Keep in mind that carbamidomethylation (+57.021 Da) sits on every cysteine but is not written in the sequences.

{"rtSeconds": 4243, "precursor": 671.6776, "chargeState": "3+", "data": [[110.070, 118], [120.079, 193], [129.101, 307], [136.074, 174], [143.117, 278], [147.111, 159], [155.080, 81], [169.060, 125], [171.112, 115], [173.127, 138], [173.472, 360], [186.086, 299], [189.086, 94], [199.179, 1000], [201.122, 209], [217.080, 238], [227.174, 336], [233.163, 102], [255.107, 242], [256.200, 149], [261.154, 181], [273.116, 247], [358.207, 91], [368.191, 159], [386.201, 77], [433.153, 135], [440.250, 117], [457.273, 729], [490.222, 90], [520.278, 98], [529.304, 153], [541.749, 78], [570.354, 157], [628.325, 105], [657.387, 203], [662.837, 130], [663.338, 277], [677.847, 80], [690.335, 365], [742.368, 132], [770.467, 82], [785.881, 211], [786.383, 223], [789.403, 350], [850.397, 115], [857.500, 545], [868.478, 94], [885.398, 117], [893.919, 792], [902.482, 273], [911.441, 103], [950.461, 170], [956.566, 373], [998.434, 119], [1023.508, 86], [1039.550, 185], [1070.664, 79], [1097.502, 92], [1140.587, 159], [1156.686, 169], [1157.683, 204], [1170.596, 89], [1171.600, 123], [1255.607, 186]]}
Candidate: ILSESEVDTHLVSLAERD, probability 99%
Modified residues: none | Formula: C85H141N23O33 | Theoretical neutral mass: 2012.0062 Da | Bond coverage: 13 of 17 | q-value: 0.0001 | Organism: Labeo rohita | Neutral mass: 2012.011 Da | Residues whose order the peaks leave open: S13-L14, A15-D18
Fragment assignments: Imm-H = 110.070; a2 = 199.179; b2 = 227.174; y2-NH3 = 273.116; y7-H2O 2+ = 386.201; SESE internal = 433.153; y4 = 490.222; y9 2+ = 520.278; y12 2+ = 677.847; y6 = 690.335; y13 2+ = 742.368; y14 2+ = 785.881; y14 2+ 13C = 786.383; y7 = 789.403; y15 2+ = 850.397; y16-NH3 2+ = 885.398; y16 2+ = 893.919; y8 = 902.482; y17 2+ = 950.461; y9 = 1039.550; y10 = 1140.587; y11 = 1255.607

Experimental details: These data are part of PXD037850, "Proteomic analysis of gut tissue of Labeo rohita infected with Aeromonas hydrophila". Sample origin: Labeo rohita. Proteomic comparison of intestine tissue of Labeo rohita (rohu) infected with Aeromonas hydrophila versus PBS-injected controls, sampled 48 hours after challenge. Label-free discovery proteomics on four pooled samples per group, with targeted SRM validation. Sample conditions: material: intestine tissue; treatment: vehicle (PBS injection); time: 48 hours post infection. The proteins underwent trypsin digestion. MS2 spectra: HCD, acquired on Orbitrap Fusion.